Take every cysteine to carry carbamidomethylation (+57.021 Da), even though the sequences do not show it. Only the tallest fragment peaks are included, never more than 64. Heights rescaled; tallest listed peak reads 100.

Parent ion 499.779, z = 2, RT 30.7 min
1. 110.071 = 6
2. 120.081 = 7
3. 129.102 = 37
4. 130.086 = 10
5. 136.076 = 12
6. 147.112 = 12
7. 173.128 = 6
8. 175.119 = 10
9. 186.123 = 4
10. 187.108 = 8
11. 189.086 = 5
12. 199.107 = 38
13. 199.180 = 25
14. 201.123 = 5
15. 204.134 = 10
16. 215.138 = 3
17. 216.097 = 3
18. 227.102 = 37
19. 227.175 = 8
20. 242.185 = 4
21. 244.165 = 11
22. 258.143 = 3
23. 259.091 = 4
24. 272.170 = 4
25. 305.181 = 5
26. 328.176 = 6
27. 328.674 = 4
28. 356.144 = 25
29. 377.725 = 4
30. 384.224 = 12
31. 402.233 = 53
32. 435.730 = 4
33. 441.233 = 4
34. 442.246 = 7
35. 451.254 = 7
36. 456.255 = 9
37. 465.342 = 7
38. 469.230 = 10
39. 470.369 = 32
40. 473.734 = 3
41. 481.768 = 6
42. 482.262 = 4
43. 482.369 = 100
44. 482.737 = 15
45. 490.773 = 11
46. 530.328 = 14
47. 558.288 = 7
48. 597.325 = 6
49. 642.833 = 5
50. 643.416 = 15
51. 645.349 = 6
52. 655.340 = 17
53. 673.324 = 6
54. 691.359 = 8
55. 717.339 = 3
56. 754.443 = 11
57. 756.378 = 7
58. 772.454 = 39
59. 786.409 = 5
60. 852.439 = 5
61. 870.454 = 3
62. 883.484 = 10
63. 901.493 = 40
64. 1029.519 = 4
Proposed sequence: PEELKPTGK
Match confidence: 99%
Close rivals: n/a
Molecular formula: C44H75N11O15 | Matched intensity: 55% | Bond coverage: 8 of 8 | Protein: Carbohydrate sulfotransferase 10 (CHST10, O43529) | Position in protein: 60-68 | Taxon: Homo sapiens | Measured neutral mass: 997.543 Da | Order not fixed by the main ion series: none
Peak assignments: 129.102 y1-H2O; 130.086 y1-NH3; 147.112 y1; 186.123 y2-H2O; 187.108 y2-NH3; 199.107 a2; 204.134 y2; 227.102 b2; 242.185 int LK; 259.091 int EE; 305.181 y3; 356.144 b3; 377.725 y7-H2O++; 384.224 y4-H2O; 402.233 y4; 441.233 a4; 442.246 y8-H2O++; 451.254 y8++; 469.230 b4; 490.773 p-H2O++; 530.328 y5; 597.325 b5; 643.416 y6; 754.443 y7-H2O; 772.454 y7; 852.439 b8; 883.484 y8-H2O; 901.493 y8

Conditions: The sample was taken from Homo sapiens. How were the ions fragmented? By HCD.